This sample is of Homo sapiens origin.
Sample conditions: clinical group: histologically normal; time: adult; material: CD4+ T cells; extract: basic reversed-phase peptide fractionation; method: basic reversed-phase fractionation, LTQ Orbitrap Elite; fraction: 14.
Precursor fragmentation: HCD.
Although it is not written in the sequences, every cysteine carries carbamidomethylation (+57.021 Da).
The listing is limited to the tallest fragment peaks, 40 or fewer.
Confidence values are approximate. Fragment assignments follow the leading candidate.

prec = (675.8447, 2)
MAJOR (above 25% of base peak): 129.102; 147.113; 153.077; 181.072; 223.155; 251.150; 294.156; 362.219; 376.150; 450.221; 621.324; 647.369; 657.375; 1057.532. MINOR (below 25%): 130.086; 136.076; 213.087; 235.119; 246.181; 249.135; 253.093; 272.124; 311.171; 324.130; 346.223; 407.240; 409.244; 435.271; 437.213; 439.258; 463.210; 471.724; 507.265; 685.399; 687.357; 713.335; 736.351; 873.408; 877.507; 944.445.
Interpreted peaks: {"129.102": "y1-H2O", "130.086": "y1-NH3", "136.076": "Y immonium", "147.113": "y1", "153.077": "a1", "181.072": "b1", "213.087": "int DP", "246.181": "y2", "253.093": "int HD", "294.156": "b2", "324.130": "int AHD", "376.150": "int PDY", "407.240": "b3", "409.244": "y3", "435.271": "int LLAH", "437.213": "y7++", "471.724": "b8++", "621.324": "y5", "736.351": "y6", "873.408": "y7", "944.445": "y8", "1057.532": "y9"}
Suggested sequence: [Carbamyl]-HLLAHDPDYVK [99%]
Modified residues: carbamylation on the N-terminus; Theoretical neutral mass: 1349.6728 Da; Bond coverage: 9 of 10; Protein: Sister chromatid cohesion protein PDS5 homolog B (PDS5B, Q9NTI5); Organism: Homo sapiens; Neutral mass: 1349.675 Da